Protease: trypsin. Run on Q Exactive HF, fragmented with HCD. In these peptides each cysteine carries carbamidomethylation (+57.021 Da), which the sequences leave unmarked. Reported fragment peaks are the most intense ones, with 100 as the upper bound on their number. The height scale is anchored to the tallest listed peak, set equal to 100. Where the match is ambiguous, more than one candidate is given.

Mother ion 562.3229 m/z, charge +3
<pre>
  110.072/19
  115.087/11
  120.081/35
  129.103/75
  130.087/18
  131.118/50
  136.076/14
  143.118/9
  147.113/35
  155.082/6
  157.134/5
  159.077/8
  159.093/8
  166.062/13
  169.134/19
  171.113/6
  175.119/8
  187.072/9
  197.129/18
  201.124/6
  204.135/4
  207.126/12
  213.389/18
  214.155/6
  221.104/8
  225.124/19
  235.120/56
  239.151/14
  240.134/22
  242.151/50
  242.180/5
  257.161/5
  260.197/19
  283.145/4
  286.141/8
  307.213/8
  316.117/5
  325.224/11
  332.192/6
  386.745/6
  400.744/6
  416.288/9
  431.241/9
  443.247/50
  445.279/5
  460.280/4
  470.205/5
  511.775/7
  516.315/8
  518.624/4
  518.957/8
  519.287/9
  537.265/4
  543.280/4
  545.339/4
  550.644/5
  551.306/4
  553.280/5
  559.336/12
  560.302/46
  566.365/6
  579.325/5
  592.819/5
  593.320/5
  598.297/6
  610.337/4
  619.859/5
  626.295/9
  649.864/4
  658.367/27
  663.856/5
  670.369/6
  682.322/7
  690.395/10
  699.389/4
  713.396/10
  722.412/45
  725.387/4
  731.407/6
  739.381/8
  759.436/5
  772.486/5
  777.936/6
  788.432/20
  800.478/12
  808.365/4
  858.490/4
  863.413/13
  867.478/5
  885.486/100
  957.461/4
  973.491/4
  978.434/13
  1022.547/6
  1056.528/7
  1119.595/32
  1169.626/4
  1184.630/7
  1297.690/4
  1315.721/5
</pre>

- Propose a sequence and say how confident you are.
    LQKPVPHPGWEGVLK - 0.99

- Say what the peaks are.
  y8 at 885.486, y1-18 at 129.103, int(PH) at 235.120, b2 at 242.151, y8^2+ at 443.247, y10^2+ at 560.302, y13^2+ at 722.412, y1 at 147.113, y10 at 1119.595, y12^2+ at 658.367, y7 at 788.432, int(PV-28) at 169.134, b2-17 at 225.124, immonium H at 110.072, y2 at 260.197, y1-17 at 130.087, int(PV) at 197.129, b7 at 800.478, int(PH-28) at 207.126, int(KPV) at 325.224, b13^2+ at 713.396, int(PGWEGV) at 626.295, y4 at 416.288, int(PVPH) at 431.241, int(EG) at 187.072, immonium W at 159.093, int(EG-28) at 159.077, int(EGV) at 286.141, y9^2+ at 511.775, b5 at 566.365, b7^2+ at 400.744, a2 at 214.155, y14-17^2+ at 777.936, y9 at 1022.547, int(PG) at 155.082, y6 at 731.407, int(PGWE) at 470.205, y8-18 at 867.478, y12 at 1315.721, int(QK) at 257.161, a7 at 772.486, b12^2+ at 663.856